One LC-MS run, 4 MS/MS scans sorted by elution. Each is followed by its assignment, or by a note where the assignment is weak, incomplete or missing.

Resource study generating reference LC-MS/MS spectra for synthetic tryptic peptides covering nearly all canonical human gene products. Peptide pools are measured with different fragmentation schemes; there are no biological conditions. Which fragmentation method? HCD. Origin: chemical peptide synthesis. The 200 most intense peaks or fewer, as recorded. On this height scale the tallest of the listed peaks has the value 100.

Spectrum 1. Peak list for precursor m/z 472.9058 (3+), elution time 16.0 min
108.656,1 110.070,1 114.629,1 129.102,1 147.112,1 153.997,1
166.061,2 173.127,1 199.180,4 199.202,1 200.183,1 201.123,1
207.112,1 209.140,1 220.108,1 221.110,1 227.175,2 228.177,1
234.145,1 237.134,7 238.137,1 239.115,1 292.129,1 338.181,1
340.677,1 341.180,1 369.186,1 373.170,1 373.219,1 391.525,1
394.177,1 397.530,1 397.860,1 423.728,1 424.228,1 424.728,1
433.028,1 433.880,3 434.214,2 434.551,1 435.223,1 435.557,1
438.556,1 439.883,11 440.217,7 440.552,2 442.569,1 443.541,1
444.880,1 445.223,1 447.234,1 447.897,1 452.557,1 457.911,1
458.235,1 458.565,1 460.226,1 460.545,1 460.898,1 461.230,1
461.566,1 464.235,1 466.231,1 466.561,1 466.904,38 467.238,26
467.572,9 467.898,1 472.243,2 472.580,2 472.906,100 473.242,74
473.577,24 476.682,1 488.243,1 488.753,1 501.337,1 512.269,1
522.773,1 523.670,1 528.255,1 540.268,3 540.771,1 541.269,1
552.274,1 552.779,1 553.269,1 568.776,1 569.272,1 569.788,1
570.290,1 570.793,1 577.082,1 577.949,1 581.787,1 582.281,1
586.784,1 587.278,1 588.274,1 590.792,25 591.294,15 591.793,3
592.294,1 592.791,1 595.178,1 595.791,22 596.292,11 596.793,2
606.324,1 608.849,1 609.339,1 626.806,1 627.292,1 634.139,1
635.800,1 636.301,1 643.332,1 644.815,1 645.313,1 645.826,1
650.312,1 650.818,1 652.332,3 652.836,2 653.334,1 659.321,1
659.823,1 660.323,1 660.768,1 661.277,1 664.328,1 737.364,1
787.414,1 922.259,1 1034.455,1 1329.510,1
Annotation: 110.070 is imm H, 129.102 is y1-H2O, 147.112 is y1, 209.140 is a2, 234.145 is y2, 237.134 is b2, 238.137 is b2 iso1, 239.115 is int. HT, 338.181 is b3, 340.677 is b6 2+, 341.180 is b6 2+ iso1, 369.186 is y6 2+, 394.177 is y3, 439.883 is y11 3+, 440.217 is y11 3+ iso1, 440.552 is y11 3+ iso2, 447.234 is y7 2+, 466.904 is p-H2O 3+, 467.238 is p-H2O 3+ iso1, 467.572 is p-H2O 3+ iso2, 472.906 is p 3+, 473.242 is p 3+ iso1, 473.577 is p 3+ iso2, 512.269 is b9 2+, 540.268 is y9 2+, 540.771 is y9 2+ iso1, 541.269 is y9 2+ iso2, 581.787 is y10-H2O 2+, 582.281 is y10-NH3 2+, 590.792 is y10 2+, 591.294 is y10 2+ iso1, 591.793 is y10 2+ iso2, 592.294 is y10 2+ iso3, 627.292 is b11-NH3 2+, 635.800 is b11 2+, 636.301 is b11 2+ iso1, 650.312 is y11-H2O 2+, 650.818 is y11-H2O 2+ iso1, 659.321 is y11 2+, 659.823 is y11 2+ iso1, 660.323 is y11 2+ iso2, 737.364 is y6
Leading candidate: VHTGERPFVC(+57.02)SK [strong]
Chemical formula: C61H97N19O18S
Theoretical neutral mass: 1415.6980 Da
Mass error: -1.7 ppm

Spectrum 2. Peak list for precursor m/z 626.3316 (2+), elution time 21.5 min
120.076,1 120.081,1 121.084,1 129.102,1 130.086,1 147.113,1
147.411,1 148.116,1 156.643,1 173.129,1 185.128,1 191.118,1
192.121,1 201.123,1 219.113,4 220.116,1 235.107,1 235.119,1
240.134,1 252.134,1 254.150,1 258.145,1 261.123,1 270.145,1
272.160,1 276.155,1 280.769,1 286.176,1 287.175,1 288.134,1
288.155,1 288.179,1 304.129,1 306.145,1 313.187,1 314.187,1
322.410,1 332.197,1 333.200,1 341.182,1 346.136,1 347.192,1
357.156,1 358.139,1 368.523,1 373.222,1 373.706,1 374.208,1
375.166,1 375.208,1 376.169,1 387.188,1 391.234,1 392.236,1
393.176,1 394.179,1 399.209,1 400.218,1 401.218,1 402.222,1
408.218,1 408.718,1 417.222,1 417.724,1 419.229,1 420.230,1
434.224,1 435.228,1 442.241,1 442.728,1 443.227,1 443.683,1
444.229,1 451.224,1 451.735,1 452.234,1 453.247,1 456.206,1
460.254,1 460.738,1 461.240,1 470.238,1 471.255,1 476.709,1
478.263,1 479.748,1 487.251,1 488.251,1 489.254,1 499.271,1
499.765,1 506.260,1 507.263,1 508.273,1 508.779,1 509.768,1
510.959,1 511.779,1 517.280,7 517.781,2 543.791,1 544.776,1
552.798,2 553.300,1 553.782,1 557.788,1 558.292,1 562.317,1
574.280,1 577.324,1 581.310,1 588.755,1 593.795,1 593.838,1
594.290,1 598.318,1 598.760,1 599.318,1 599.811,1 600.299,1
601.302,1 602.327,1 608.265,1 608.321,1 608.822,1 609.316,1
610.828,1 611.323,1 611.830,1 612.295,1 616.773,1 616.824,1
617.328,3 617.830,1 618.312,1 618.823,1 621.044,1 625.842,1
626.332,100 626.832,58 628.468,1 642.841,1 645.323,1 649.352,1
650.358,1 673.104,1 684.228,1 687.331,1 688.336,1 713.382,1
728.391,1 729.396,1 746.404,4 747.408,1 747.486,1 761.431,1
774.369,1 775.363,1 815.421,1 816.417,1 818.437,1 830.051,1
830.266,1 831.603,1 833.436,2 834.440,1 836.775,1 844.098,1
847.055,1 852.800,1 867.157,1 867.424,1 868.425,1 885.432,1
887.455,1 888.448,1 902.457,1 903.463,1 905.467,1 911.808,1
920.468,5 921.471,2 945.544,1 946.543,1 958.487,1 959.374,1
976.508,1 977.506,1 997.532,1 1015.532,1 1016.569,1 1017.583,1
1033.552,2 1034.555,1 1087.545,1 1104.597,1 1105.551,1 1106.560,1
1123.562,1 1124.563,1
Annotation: 120.081 is imm F, 121.084 is imm F iso1, 129.102 is y1-H2O, 130.086 is y1-NH3, 147.113 is y1, 148.116 is y1 iso1, 173.129 is int. LS-CO, 185.128 is int. AL, 191.118 is a2, 192.121 is a2 iso1, 201.123 is int. LS, 219.113 is b2, 220.116 is b2 iso1, 254.150 is int. ALS-H2O, 258.145 is y2-H2O, 270.145 is int. LSS-H2O, 272.160 is int. ALS, 276.155 is y2, 288.155 is int. LSS, 313.187 is int. PSK, 314.187 is int. PSK iso1, 332.197 is b3, 333.200 is b3 iso1, 347.192 is y3, 373.706 is y7 2+, 391.234 is a4, 392.236 is a4 iso1, 400.218 is int. SPSK, 401.218 is b4-H2O, 402.222 is b4-H2O iso1, 408.218 is y8-H2O 2+, 408.718 is y8-H2O 2+ iso1, 417.222 is y8 2+, 417.724 is y8 2+ iso1, 419.229 is b4, 420.230 is b4 iso1, 434.224 is y4, 435.228 is y4 iso1, 451.735 is y9-H2O 2+, 452.234 is y9-H2O 2+ iso1, 460.738 is y9 2+, 461.240 is y9 2+ iso1, 471.255 is int. PSKSA, 478.263 is a5, 479.748 is b10-H2O 2+, 488.251 is b5-H2O, 489.254 is b5-H2O iso1, 506.260 is b5, 507.263 is b5 iso1, 508.273 is y10-H2O 2+, 508.779 is y10-H2O 2+ iso1, 517.280 is y10 2+, 517.781 is y10 2+ iso1, 543.791 is y11-H2O 2+, 552.798 is y11 2+, 553.300 is y11 2+ iso1, 562.317 is y5, 600.299 is int. PSKSAE, 601.302 is int. PSKSAE iso1, 617.328 is p-H2O 2+, 617.830 is p-H2O 2+ iso1, 626.332 is p 2+, 626.832 is p 2+ iso1, 649.352 is y6, 650.358 is y6 iso1, 728.391 is y7-H2O, 729.396 is y7-H2O iso1, 746.404 is y7, 747.408 is y7 iso1, 815.421 is y8-H2O, 818.437 is b8, 833.436 is y8, 834.440 is y8 iso1, 887.455 is b9-H2O, 902.457 is y9-H2O, 903.463 is y9-H2O iso1, 905.467 is b9, 920.468 is y9, 921.471 is y9 iso1, 976.508 is b10, 977.506 is b10 iso1, 1015.532 is y10-H2O, 1033.552 is y10, 1034.555 is y10 iso1, 1087.545 is b11-H2O, 1104.597 is y11, 1105.551 is b11, 1106.560 is b11 iso1
Leading candidate: FALSSPSKSAEK [very strong]
Chemical formula: C55H90N14O19
Theoretical neutral mass: 1250.6507 Da
Mass error: -1.6 ppm

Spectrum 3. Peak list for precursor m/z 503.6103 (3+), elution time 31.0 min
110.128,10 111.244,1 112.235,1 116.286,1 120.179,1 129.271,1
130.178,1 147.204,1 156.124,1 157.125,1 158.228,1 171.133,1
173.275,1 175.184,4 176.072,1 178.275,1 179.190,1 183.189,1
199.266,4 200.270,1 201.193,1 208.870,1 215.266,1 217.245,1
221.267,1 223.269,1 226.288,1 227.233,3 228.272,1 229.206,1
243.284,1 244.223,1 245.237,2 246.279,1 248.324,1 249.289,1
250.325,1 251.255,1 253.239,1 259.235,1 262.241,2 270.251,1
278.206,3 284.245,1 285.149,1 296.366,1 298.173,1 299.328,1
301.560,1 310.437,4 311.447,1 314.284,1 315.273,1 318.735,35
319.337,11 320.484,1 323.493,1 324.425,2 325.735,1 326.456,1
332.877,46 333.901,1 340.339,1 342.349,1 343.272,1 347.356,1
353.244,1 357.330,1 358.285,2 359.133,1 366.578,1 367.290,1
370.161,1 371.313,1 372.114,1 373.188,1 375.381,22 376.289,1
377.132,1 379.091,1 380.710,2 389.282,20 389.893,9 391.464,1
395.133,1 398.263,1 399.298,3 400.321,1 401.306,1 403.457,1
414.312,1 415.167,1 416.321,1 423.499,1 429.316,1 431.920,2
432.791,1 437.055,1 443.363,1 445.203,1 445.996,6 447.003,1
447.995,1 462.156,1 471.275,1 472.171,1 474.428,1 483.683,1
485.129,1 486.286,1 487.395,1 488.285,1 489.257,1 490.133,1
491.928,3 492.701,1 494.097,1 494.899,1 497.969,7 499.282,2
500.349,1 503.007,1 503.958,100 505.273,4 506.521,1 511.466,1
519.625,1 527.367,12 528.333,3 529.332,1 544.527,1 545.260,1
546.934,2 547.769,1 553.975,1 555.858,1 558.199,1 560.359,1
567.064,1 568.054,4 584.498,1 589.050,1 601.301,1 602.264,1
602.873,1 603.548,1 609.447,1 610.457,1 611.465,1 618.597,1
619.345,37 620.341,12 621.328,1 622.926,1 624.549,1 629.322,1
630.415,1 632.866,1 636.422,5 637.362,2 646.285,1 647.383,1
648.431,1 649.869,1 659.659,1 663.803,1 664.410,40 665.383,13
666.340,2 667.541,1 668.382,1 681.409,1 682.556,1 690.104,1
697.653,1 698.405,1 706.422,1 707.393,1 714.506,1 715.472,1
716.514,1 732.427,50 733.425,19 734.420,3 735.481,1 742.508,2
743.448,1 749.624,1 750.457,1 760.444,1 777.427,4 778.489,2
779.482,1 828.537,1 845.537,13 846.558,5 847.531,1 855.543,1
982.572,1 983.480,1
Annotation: 380.710 is b6-NH3 2+, 601.301 is y5-H2O, 777.427 is b6
Leading candidate: LREQHLLDELSR [weak]

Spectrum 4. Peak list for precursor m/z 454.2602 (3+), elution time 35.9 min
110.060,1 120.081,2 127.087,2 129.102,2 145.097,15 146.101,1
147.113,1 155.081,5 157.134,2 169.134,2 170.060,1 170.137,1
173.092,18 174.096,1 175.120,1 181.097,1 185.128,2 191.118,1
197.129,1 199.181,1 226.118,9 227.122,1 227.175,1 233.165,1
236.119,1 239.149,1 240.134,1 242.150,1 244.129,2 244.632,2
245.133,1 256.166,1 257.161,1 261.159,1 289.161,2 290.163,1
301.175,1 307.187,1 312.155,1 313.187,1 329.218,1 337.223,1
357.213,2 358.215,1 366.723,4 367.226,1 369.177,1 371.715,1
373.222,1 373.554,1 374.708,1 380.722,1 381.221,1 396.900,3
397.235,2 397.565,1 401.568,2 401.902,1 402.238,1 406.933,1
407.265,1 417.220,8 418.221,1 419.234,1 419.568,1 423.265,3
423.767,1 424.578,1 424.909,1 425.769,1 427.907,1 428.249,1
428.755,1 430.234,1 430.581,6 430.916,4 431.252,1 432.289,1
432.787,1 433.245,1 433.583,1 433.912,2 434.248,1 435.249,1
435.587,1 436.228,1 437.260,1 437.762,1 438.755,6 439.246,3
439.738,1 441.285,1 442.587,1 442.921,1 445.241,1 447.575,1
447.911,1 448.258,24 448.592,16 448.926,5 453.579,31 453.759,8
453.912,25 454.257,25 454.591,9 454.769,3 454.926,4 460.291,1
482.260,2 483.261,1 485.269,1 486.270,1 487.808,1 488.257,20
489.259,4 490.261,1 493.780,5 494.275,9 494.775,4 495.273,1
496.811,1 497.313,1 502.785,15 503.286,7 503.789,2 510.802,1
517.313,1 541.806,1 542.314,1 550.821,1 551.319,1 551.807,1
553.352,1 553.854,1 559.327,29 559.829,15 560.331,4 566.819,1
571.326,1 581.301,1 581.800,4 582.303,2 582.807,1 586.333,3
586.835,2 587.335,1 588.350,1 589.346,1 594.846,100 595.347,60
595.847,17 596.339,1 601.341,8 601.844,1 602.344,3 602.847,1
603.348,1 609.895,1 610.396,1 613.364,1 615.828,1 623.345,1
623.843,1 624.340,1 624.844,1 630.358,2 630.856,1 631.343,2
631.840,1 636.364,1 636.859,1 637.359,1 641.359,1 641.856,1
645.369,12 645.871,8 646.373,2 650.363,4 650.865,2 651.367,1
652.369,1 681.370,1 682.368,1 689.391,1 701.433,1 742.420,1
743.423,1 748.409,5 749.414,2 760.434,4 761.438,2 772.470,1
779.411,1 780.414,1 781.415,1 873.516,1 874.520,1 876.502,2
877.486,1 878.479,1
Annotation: 120.081 is imm F, 145.097 is a2, 146.101 is a2 iso1, 155.081 is b2-H2O, 157.134 is int. AL-CO, 173.092 is b2, 174.096 is b2 iso1, 175.120 is y1, 185.128 is int. AL, 226.118 is b3-H2O, 227.122 is b3-H2O iso1, 233.165 is int. FL-CO, 236.119 is y4-NH3 2+, 242.150 is int. LQ, 244.129 is b3, 245.133 is b3 iso1, 257.161 is int. QK, 261.159 is int. FL, 289.161 is y2, 290.163 is y2 iso1, 301.175 is y5 2+, 307.187 is b6 2+, 313.187 is int. ALQ, 329.218 is a4, 357.213 is b4, 358.215 is b4 iso1, 371.715 is b7-H2O 2+, 373.222 is y9 3+, 373.554 is y9 3+ iso1, 374.708 is y6 2+, 380.722 is b7 2+, 381.221 is b7 2+ iso1, 396.900 is y10 3+, 397.235 is y10 3+ iso1, 417.220 is y3, 418.221 is y3 iso1, 430.581 is y11 3+, 430.916 is y11 3+ iso1, 431.252 is y11 3+ iso2, 437.260 is b8 2+, 437.762 is b8 2+ iso1, 438.755 is y7 2+, 441.285 is int. ALQK, 448.258 is p-H2O 3+, 448.592 is p-H2O 3+ iso1, 448.926 is p-H2O 3+ iso2, 460.291 is int. KFLA, 485.269 is b5, 486.270 is b5 iso1, 488.257 is y4, 489.259 is y4 iso1, 490.261 is y4 iso2, 494.275 is y8-NH3 2+, 494.775 is y8-NH3 2+ iso1, 495.273 is y8-NH3 2+ iso2, 502.785 is y8 2+, 503.286 is y8 2+ iso1, 503.789 is y8 2+ iso2, 517.313 is int. LQKF, 559.327 is y9 2+, 559.829 is y9 2+ iso1, 560.331 is y9 2+ iso2, 586.333 is y10-NH3 2+, 586.835 is y10-NH3 2+ iso1, 587.335 is y10-NH3 2+ iso2, 594.846 is y10 2+, 595.347 is y10 2+ iso1, 595.847 is y10 2+ iso2, 596.339 is b6-NH3, 601.341 is y5, 602.344 is y5 iso1, 603.348 is y5 iso2, 613.364 is b6, 636.364 is y11-H2O 2+, 645.369 is y11 2+, 645.871 is y11 2+ iso1, 646.373 is y11 2+ iso2, 742.420 is b7-H2O, 748.409 is y6, 749.414 is y6 iso1, 760.434 is b7, 761.438 is b7 iso1, 873.516 is b8, 874.520 is b8 iso1, 876.502 is y7
Leading candidate: ATALQKFLAQNR [very strong]
Chemical formula: C60H101N19O17
Theoretical neutral mass: 1359.7623 Da
Mass error: -2.6 ppm
Another precursor seems to contribute: PVDGLPPFKMEK/3 at m/z 453.24, with 147.113 is y1, 197.129 is b2, 312.155 is b3, 369.177 is b4, 482.260 is b5, 779.411 is y6